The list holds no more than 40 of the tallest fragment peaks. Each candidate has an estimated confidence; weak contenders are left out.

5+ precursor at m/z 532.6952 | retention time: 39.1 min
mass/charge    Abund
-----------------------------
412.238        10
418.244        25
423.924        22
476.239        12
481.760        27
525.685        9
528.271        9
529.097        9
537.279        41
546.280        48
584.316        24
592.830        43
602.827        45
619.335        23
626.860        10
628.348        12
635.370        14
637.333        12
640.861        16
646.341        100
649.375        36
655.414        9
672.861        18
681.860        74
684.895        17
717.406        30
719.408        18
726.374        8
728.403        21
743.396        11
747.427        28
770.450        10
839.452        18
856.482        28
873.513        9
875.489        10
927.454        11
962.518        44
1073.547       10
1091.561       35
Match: no confident match
Measured neutral mass: 2658.440 Da

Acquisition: organism=Arabidopsis thaliana. The sample: strain: Col-0; time: 2.5 weeks growth; medium: soil, 16 hour photoperiod. Digestion protease: trypsin. Acquired on Q Exactive.